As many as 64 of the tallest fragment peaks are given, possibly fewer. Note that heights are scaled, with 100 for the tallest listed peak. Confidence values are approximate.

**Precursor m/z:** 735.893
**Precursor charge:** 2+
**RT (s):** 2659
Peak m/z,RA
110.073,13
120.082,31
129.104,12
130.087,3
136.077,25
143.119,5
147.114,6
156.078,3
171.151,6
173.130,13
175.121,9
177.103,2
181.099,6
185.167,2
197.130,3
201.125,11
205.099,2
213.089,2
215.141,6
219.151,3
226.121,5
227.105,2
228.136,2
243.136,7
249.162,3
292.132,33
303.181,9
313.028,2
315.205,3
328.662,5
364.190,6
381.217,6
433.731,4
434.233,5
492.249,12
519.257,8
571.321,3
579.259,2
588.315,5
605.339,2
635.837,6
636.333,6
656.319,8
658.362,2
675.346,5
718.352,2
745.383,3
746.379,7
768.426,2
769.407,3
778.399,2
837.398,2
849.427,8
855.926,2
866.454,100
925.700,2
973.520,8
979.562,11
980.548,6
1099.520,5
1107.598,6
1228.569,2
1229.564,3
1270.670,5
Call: TVYQIPIHSEQR
Match confidence: 99%
Theoretical neutral mass: 1469.7627 Da
Backbone bonds with an ion: 9 of 11
Protein's organism: Homo sapiens
Precursor neutral mass: 1469.771 Da
Stretches of unproven order: T1-V2, S9-E10
Labelled peaks: imm. H = 110.073; imm. Y = 136.077; a2 = 173.130; y1 = 175.121; b2 = 201.125; int YQ = 292.132; y2 = 303.181; b3 = 364.190; y7^2 = 433.731; y7^2+i = 434.233; b4 = 492.249; y4 = 519.257; b5-17 = 588.315; b5 = 605.339; y10^2 = 635.837; y10^2+i = 636.333; y5 = 656.319; y6 = 769.407; y7-17 = 849.427; y7 = 866.454; y9 = 1107.598; y10 = 1270.670

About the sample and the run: Species sampled: Homo sapiens. Fragmentation method: HCD.